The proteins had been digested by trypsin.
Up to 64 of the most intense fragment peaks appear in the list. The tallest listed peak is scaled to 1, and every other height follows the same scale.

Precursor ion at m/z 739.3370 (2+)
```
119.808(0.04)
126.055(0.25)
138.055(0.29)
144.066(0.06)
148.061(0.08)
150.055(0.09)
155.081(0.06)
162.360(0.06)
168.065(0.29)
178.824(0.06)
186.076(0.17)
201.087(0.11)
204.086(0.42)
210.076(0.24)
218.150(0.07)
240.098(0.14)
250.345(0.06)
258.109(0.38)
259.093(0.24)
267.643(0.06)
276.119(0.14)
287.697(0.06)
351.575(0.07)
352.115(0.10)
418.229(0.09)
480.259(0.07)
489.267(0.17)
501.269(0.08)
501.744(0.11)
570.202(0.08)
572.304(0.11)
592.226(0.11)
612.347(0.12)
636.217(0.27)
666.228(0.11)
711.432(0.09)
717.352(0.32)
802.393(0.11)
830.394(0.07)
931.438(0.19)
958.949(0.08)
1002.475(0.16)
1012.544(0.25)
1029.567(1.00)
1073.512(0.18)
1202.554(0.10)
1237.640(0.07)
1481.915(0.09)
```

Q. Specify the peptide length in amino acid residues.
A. Length: 14 residues.

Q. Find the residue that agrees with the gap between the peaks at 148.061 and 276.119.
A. The match is glutamine (Q): gap 128.058, residue mass 128.059.

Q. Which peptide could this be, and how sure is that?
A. ATKAEATEEAAEQE (prob. 0.99)

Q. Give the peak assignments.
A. [(148.061, "y1 +E"), (276.119, "y2 +Q"), (501.269, "b5"), (572.304, "b6 +A"), (802.393, "b8 +TE"), (931.438, "b9 +E"), (1002.475, "b10 +A"), (501.744, "b10++"), (1073.512, "b11 +A"), (1202.554, "b12 +E"), (258.109, "y2-H2O"), (259.093, "y2-NH3"), (155.081, "b2-H2O")]